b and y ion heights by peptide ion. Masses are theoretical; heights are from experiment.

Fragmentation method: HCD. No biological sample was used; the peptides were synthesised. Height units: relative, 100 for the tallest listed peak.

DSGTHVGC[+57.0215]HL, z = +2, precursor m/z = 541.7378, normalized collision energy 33
132.10 9 y1
203.07 18 b2
260.09 8 b3
269.16 66 y2
361.67 79 y6++
412.20 31 y7++
429.19 13 y3
440.71 48 y8++
476.19 62 b9++
484.22 86 y9++
486.21 100 y4
498.19 55 b5
585.28 85 y5
597.26 38 b6
654.28 12 b7
722.34 69 y6
814.31 57 b8
823.39 12 y7
880.41 25 y8
951.37 11 b9

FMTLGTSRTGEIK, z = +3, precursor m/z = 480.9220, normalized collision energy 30
147.11 31 y1
260.20 33 y2
279.12 17 b2
380.16 5 b3
446.26 2 y4
474.76 36 y9++
531.30 33 y10++
547.31 1 y5
581.82 100 y11++
647.35 26 y12++
790.44 5 y7
891.49 6 y8
948.51 49 y9
1061.59 5 y10

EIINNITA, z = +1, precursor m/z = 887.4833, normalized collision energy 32
191.10 11 y2
243.13 100 b2
304.19 4 y3
356.22 37 b3
470.26 38 b4
584.30 88 b5
697.39 34 b6